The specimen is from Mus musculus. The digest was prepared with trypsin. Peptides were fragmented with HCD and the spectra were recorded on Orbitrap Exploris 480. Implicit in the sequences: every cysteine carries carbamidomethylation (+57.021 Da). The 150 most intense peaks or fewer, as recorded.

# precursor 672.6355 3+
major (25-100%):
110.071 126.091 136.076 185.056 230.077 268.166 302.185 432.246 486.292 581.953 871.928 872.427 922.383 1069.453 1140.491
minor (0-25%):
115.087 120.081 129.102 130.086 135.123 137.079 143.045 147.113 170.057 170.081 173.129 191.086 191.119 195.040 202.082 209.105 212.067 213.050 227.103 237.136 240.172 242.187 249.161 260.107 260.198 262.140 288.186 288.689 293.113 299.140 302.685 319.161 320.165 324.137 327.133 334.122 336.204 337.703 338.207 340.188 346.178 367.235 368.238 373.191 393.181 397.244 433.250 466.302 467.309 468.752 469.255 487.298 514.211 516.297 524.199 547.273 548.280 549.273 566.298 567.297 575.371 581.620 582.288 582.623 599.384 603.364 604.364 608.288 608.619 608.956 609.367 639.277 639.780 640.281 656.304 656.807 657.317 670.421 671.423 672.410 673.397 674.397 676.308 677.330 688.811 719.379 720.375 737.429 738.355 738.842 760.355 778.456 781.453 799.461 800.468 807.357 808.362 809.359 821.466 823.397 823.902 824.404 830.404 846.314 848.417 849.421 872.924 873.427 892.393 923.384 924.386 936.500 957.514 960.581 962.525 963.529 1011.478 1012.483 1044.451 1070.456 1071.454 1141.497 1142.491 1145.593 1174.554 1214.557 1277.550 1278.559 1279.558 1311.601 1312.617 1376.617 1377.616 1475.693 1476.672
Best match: DNPK[+86.0004]VVHAFDMEDLGDK
Assignment confidence: 90%
Theoretical neutral mass: 2014.8942 Da; Explained intensity: 32%; Backbone bonds with an ion: 14 of 16; From protein: CDGSH iron-sulfur domain-containing protein 1 (Cisd1, Q91WS0); Protein's organism: Mus musculus; Residues whose order the peaks leave open: D1-N2, M11-E12
Explained peaks: 147.11 [y1+], 262.14 [y2+], 319.16 [y3+], 432.25 [y4+], 547.27 [y5+], 807.36 [y7+], 922.38 [y8+], 1069.45 [y9+], 1140.49 [y10+], 1277.55 [y11+], 639.28 [y11++], 1376.62 [y12+], 688.81 [y12++], 1475.69 [y13+], 230.08 [b2+], 327.13 [b3+], 129.10 [y1-H2O+], 130.09 [y1-NH3+], 212.07 [b2-H2O+], 213.05 [b2-NH3+], 524.20 [b4-NH3+], 202.08 [a2+], 336.20 [internal-VVH], 110.07 [imm(H)], 120.08 [imm(F)], 320.17 [y3+ 13C], 433.25 [y4+ 13C], 548.28 [y5+ 13C], 639.78 [y11++ 13C], 640.28 [y11++ 13C2], 808.36 [y7+ 13C], 809.36 [y7+ 13C2], 923.38 [y8+ 13C], 924.39 [y8+ 13C2], 1070.46 [y9+ 13C], 1071.45 [y9+ 13C2], 1141.50 [y10+ 13C], 1142.49 [y10+ 13C2], 1278.56 [y11+ 13C], 1279.56 [y11+ 13C2], 1377.62 [y12+ 13C]